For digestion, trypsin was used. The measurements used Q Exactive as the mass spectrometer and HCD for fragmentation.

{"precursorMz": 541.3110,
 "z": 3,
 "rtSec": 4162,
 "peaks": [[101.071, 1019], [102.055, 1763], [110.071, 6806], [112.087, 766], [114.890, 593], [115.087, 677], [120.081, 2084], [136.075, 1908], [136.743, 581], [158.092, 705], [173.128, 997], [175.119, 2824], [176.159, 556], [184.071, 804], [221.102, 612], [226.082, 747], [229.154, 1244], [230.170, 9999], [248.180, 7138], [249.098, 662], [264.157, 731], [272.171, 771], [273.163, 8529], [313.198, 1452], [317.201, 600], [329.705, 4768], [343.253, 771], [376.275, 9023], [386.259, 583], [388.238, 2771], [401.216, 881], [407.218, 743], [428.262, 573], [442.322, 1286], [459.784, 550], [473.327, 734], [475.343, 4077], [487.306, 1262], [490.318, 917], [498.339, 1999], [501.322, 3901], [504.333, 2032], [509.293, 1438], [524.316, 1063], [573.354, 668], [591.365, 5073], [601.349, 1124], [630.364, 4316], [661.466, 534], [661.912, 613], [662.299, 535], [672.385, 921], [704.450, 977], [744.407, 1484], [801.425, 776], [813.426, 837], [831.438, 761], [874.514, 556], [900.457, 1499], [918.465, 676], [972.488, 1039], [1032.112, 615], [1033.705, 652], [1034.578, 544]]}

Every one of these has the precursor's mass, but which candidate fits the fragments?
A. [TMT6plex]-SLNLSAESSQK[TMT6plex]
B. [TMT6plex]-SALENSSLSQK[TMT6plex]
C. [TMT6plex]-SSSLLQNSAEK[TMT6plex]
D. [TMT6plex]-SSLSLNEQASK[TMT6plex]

Which one? B, [TMT6plex]-SALENSSLSQK[TMT6plex].

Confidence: secure
Fragment matches:
230.170  tag ion
376.275  y1
591.365  y3
630.364  b4
501.322  b3
388.238  b2
504.333  y2
102.055  E immonium
900.457  b7-H2O
744.407  b5
487.306  y2-NH3
101.071  Q immonium
704.450  y4
813.426  b6-H2O
831.438  b6
473.327  a3
918.465  b7
573.354  y3-H2O
317.201  b1